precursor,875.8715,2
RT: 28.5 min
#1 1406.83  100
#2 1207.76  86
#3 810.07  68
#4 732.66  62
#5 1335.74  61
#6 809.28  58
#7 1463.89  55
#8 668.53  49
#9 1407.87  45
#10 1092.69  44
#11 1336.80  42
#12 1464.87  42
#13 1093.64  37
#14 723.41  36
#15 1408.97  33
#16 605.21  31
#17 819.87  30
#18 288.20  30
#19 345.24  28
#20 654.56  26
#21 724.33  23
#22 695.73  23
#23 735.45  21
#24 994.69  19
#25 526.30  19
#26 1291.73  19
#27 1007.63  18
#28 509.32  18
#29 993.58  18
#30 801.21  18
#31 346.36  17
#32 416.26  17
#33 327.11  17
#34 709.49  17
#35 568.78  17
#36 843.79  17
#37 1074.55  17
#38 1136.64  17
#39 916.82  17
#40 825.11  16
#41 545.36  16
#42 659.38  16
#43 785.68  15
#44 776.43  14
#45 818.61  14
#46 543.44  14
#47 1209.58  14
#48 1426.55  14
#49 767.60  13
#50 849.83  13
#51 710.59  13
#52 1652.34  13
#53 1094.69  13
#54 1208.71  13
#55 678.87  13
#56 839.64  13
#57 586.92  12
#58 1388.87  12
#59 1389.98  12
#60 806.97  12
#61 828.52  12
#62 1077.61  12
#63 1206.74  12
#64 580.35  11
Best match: TVEMHHEEVDQAGPGD
How sure: very high
Mods: none | Molecular formula: C71H107N21O29S | Bonds covered: 7 of 15 | Measured neutral mass: 1749.728 Da | Termini: one end was not made by the enzyme
Ion assignments:
#1 1406.83  100 b12
#2 1207.76  86 b10
#3 810.07  68 ?
#4 732.66  62 b13 2+
#5 1335.74  61 b11
#6 809.28  58 ?
#7 1463.89  55 b13
#8 668.53  49 b11 2+
#9 1407.87  45 b12 isotope
#10 1092.69  44 b9
#11 1336.80  42 b11 isotope
#12 1464.87  42 b13 isotope
#13 1093.64  37 b9 isotope
#14 723.41  36 ?
#15 1408.97  33 ?
#16 605.21  31 ?
#17 819.87  30 ?
#18 288.20  30 y3
#19 345.24  28 y4
#20 654.56  26 ?
#21 724.33  23 ?
#22 695.73  23 ?
#23 735.45  21 b6
#24 994.69  19 ?
#25 526.30  19 y6-H2O
#26 1291.73  19 ?
#27 1007.63  18 ?
#28 509.32  18 ?
#29 993.58  18 b8
#30 801.21  18 ?
#31 346.36  17 ?
#32 416.26  17 y5
#33 327.11  17 ?
#34 709.49  17 ?
#35 568.78  17 ?
#36 843.79  17 ?
#37 1074.55  17 b9-H2O
#38 1136.64  17 y11-NH3
#39 916.82  17 ?
#40 825.11  16 ?
#41 545.36  16 ?
#42 659.38  16 y7
#43 785.68  15 ?
#44 776.43  14 ?
#45 818.61  14 ?
#46 543.44  14 ?
#47 1209.58  14 ?
#48 1426.55  14 ?
#49 767.60  13 ?
#50 849.83  13 ?
#51 710.59  13 ?
#52 1652.34  13 ?
#53 1094.69  13 ?
#54 1208.71  13 b10 isotope
#55 678.87  13 ?
#56 839.64  13 ?
#57 586.92  12 ?
#58 1388.87  12 b12-H2O
#59 1389.98  12 b12-H2O isotope
#60 806.97  12 ?
#61 828.52  12 ?
#62 1077.61  12 ?
#63 1206.74  12 ?
#64 580.35  11 b5-H2O

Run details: Sample: Haloferax volcanii. Experimental condition: material: cytoplasmic extract, nickel affinity eluate; extract: His6-tag co-affinity isolation, tryptic digest. The proteins were cleaved with trypsin. Fragmentation: CID; instrument: LTQ Orbitrap Velos. Fragment masses are of low resolution, good to about 0.5 m/z.